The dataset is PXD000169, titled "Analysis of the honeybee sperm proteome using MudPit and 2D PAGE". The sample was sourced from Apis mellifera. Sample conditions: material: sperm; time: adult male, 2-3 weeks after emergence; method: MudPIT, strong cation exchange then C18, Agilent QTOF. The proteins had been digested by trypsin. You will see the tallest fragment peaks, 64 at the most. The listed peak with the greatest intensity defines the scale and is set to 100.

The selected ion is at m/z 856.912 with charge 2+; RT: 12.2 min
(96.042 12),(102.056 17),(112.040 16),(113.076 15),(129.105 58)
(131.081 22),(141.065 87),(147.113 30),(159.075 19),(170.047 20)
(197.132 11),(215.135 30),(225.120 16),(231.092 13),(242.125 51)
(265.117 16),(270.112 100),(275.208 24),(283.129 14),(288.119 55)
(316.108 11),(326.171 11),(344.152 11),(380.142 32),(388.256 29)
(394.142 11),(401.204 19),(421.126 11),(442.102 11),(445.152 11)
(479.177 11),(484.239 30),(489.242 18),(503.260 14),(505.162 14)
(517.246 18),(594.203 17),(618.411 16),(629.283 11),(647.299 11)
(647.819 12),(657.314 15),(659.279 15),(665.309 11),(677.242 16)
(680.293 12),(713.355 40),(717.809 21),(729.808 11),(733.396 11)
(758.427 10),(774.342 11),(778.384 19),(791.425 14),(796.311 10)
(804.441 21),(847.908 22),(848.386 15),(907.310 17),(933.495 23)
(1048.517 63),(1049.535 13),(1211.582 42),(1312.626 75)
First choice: GTELTYDEADTELKK
Probability: 0.99
Close rivals: none in contention
Chemical formula: C73H117N17O30
Monoisotopic mass: 1711.8152 Da
Intensity explained: 63%
Bond coverage: 10 of 14
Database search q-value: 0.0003
Organism: Apis mellifera
Precursor neutral mass: 1711.809 Da
Residues the ladder does not order: G1-T2, D10-L13
Ions assigned: 270.112 b3-H2O; 141.065 b2-H2O; 1312.626 y11; 1048.517 y9; 129.105 y1-H2O; 288.119 b3; 1211.582 y10; 713.355 y12++; 380.142 TYD internal; 215.135 LT internal; 147.113 y1; 484.239 b5-H2O; 275.208 y2; 933.495 y8; 847.908 parent-H2O++; 131.081 a2; 804.441 y7; 159.075 b2; 401.204 b4; 102.056 E immonium; 265.117 TY internal; 848.386 parent-NH3++; 1049.535 y9 M+1; 647.819 y11-H2O++; 733.396 y6; 479.177 YDEA internal; 197.132 LT-H2O internal; 647.299 b6-H2O; 665.309 b6